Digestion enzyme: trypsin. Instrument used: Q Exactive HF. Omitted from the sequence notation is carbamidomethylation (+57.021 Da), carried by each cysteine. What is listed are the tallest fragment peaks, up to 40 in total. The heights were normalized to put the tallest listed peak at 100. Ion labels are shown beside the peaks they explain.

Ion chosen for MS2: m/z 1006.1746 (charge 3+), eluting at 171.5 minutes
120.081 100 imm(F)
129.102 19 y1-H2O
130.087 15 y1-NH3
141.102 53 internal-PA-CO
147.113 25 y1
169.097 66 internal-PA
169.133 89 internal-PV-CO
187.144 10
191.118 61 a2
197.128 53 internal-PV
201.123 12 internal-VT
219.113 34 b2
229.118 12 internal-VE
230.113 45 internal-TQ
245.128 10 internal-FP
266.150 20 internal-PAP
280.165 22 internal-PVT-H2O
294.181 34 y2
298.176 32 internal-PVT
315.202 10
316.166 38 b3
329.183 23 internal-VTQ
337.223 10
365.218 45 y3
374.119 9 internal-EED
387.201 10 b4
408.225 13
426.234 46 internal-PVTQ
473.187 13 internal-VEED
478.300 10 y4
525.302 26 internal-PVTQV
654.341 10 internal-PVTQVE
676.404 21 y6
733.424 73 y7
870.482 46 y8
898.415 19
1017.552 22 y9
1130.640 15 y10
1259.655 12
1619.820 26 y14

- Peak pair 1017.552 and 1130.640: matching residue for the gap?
  A gap of 113.088 fits leucine or isoleucine (L/I), residue mass 113.084.

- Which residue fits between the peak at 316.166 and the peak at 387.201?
  gap=71.035; residue=alanine (A); residue mass=71.037

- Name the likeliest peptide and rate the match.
  AFPAPVTQVEEDISCLELFHGPTLAFK
Reliability: firm, 99%

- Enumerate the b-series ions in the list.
  b2, b3 and b4.

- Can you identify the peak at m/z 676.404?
  The peak at m/z 676.404 belongs to y6, i.e. the last 6 residues (PTLAFK), charge 1+.

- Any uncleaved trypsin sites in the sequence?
  It has none.